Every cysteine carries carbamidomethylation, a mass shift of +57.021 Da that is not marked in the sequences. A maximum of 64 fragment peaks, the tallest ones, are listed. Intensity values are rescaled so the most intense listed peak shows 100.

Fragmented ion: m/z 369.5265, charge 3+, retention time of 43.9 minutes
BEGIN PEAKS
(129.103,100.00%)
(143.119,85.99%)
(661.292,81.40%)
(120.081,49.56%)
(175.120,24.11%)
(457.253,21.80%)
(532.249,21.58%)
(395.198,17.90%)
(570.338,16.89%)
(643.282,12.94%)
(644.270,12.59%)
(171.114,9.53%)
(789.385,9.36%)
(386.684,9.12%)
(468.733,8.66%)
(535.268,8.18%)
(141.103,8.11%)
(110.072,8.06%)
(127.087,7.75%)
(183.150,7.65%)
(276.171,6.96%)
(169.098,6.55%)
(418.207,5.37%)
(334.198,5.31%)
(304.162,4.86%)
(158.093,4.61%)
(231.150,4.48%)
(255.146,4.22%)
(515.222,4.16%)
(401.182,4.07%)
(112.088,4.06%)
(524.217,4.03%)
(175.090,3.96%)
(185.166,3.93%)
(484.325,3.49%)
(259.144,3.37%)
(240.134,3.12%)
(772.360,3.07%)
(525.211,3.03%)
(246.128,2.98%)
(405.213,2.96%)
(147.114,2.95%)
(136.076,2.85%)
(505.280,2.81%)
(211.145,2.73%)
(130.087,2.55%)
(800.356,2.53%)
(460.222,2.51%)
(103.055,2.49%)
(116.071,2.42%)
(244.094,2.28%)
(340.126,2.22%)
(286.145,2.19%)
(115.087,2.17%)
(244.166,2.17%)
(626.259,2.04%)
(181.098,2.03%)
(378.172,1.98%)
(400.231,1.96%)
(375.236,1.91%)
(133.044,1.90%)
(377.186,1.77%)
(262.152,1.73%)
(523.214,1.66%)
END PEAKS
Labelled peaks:
112.088 immonium R-NH3
120.081 immonium F
143.119 a2
158.093 y1-NH3
171.114 b2
175.120 y1
244.094 EN internal
276.171 FK internal
304.162 y2
386.684 y6-NH3(2+)
395.198 y6(2+)
401.182 y3-NH3
405.213 FKE internal
418.207 y3
460.222 y7-NH3(2+)
468.733 y7(2+)
515.222 y4-NH3
532.249 y4
643.282 y5-H2O
644.270 y5-NH3
661.292 y5
772.360 y6-NH3
789.385 y6
Leading candidate: GLFKENNER (confidence 99%)
PTMs: none
Monoisotopic mass: 1105.5516 Da
Intensity explained: 59%
Backbone bonds with an ion: 7 of 8
Protein: Integrin alpha-2 (ITGA2, P17301)
Species: Homo sapiens
Observed mass: 1105.558 Da
Residues the ladder does not order: G1-L2

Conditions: Source organism: Homo sapiens. Sample conditions: material: cell line; strain: OVCA433. The protease used was trypsin. Fragmentation used: HCD.